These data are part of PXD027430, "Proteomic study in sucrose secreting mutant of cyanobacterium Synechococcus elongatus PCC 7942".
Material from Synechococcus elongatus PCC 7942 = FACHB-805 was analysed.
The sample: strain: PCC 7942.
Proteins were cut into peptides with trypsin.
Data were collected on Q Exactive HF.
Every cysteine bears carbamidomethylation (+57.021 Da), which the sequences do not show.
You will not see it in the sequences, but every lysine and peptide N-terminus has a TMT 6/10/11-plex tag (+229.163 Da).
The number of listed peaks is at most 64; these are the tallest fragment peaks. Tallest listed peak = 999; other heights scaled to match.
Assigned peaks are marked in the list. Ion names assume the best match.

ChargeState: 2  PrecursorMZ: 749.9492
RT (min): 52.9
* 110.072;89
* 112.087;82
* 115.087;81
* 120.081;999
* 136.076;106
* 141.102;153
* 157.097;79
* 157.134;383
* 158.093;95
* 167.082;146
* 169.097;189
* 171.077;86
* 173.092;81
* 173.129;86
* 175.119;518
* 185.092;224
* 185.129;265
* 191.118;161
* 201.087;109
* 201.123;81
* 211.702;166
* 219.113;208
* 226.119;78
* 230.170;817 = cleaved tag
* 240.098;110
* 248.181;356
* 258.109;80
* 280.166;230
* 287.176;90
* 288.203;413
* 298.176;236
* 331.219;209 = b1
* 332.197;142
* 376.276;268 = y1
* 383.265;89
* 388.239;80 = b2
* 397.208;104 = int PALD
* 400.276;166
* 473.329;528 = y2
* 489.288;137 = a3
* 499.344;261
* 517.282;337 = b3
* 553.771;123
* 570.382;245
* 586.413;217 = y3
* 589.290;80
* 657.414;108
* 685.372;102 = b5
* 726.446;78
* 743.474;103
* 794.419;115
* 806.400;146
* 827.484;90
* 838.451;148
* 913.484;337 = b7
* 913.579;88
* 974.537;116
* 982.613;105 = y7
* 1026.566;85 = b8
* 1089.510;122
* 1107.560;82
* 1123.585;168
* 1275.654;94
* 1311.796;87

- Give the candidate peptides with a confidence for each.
  TGEPALDLPK (prob. 99%)
Another precursor seems to contribute: GLVASTSEPATSINTSTDLR, charge 3, m/z 750.40; its peaks: 175.119 is y1 | 288.203 is y2 | 400.276 is b2 | 499.344 is b3 | 570.382 is b4 | 657.414 is b5 | 806.400 is y7 | 974.537 is b8 | 1107.560 is y10 | 1275.654 is y12